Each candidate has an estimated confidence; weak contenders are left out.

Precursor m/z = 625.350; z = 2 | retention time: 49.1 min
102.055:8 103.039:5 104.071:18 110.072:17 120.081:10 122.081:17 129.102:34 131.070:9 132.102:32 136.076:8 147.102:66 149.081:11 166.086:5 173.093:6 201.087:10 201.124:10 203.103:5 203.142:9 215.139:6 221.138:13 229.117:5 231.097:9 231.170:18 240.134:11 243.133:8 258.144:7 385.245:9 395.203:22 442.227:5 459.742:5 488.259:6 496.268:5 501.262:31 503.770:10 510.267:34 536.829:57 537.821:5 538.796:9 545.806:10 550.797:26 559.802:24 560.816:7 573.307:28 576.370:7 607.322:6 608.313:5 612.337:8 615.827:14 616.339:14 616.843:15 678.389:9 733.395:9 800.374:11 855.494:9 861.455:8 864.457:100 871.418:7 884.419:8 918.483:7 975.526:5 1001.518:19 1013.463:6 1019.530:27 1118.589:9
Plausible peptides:
  KEHPQLGAGTVL, probability 0.99
Elemental formula: C55H92N16O17; Monoisotopic mass: 1248.6826 Da; Intensity explained: 37%; Cleavages seen: 7 of 11; From protein: Natural cytotoxicity triggering receptor 3 (NCR3, O14931); Neutral mass: 1248.685 Da
Fragment matches:
imm E: 102.055
imm H: 110.072
y(1): 132.102
y(2): 231.170
b(2)-H2O: 240.134
b(2): 258.144
b(3): 395.203
b(9)++: 459.742
b(10)-H2O++: 501.262
b(10)++: 510.267
b(11)-H2O++: 550.797
b(11)++: 559.802
precursor-H2O++: 616.339
precursor-NH3++: 616.843
b(6): 733.395
y(9): 855.494
b(8): 861.455
b(9): 918.483
y(10)-NH3: 975.526
b(10)-H2O: 1001.518
b(10): 1019.530
b(11): 1118.589

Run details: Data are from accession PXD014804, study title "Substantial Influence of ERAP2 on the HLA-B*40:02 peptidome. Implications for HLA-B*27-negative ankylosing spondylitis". Organism: Homo sapiens. The study asks how the aminopeptidase ERAP2 shapes the peptide repertoire presented by HLA-B*40:02, an MHC class I allele linked to ankylosing spondylitis. HLA-B*40:02-bound peptides from wild-type and CRISPR ERAP2-knockout C1R-B*40:02 transfectant cells were compared by label-free quantitative LC-MS/MS, with three independent preparations per cell line. Experimental condition: strain: HMy2.C1R transfected with HLA-B*40:02; material: B lymphoblastoid cells; extract: HLA class I-bound peptides (W6/32 immunoaffinity, acid elution). The analysis was done without digesting the sample with a protease. Instrument = Q Exactive; fragmentation = HCD.